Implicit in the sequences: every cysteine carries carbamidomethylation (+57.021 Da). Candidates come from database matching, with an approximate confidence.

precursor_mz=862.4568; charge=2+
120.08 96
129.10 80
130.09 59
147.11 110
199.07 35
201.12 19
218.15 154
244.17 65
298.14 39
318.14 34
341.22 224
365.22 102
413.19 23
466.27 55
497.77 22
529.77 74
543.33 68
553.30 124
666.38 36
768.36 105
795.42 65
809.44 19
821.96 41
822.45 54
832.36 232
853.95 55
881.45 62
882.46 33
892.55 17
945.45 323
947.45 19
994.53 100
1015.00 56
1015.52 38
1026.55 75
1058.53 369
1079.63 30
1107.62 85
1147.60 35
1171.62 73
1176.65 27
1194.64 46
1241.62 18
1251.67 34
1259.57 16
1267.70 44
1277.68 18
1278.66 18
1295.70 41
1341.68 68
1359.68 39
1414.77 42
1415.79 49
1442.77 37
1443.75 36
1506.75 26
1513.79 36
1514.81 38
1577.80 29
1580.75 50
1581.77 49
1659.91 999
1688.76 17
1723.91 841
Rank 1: RGM[Oxidation]LENDLLLSTFAK
Confidence in the match: 0.99
Chemical formula: C75H126N20O24S | Calculated mass: 1722.8975 Da | Mass error: +0.9 ppm | Measured neutral mass: 1722.899 Da | Residues whose order the peaks leave open: R1-D7
Fragment ions:
120.08 96 imm. F
129.10 80 y1-H2O+
130.09 59 y1-NH3+
147.11 110 y1+
199.07 35 unassigned
201.12 19 y2-NH3+
218.15 154 y2+
244.17 65 unassigned
298.14 39 unassigned
318.14 34 unassigned
341.22 224 unassigned
365.22 102 y3+
413.19 23 unassigned
466.27 55 y4+
497.77 22 unassigned
529.77 74 b9++
543.33 68 unassigned
553.30 124 y5+
666.38 36 y6+
768.36 105 b7-CH4SO+
795.42 65 unassigned
809.44 19 unassigned
821.96 41 unassigned
822.45 54 unassigned
832.36 232 b7+
853.95 55 parent-NH3++
881.45 62 b8-CH4SO+
882.46 33 unassigned
892.55 17 y8+
945.45 323 b8+
947.45 19 unassigned
994.53 100 b9-CH4SO+
1015.00 56 unassigned
1015.52 38 unassigned
1026.55 75 unassigned
1058.53 369 b9+
1079.63 30 unassigned
1107.62 85 b10-CH4SO+
1147.60 35 unassigned
1171.62 73 b10+
1176.65 27 unassigned
1194.64 46 b11-CH4SO+
1241.62 18 b11-NH3+
1251.67 34 unassigned
1259.57 16 unassigned
1267.70 44 unassigned
1277.68 18 unassigned
1278.66 18 unassigned
1295.70 41 b12-CH4SO+
1341.68 68 b12-H2O+
1359.68 39 b12+
1414.77 42 unassigned
1415.79 49 unassigned
1442.77 37 b13-CH4SO+
1443.75 36 unassigned
1506.75 26 b13+
1513.79 36 unassigned
1514.81 38 unassigned
1577.80 29 b14+
1580.75 50 unassigned
1581.77 49 unassigned
1659.91 999 unassigned
1688.76 17 unassigned
1723.91 841 parent+

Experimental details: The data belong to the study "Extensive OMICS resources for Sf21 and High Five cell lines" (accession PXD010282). Species listed for the study: Spodoptera frugiperda and Trichoplusia ni. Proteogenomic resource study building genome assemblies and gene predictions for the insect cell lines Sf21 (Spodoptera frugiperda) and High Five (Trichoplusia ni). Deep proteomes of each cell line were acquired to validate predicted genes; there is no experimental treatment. Peptides were produced with trypsin as the protease. Peaks come from MaxQuant's processed lists, in which most multiply charged fragments are given as 1+.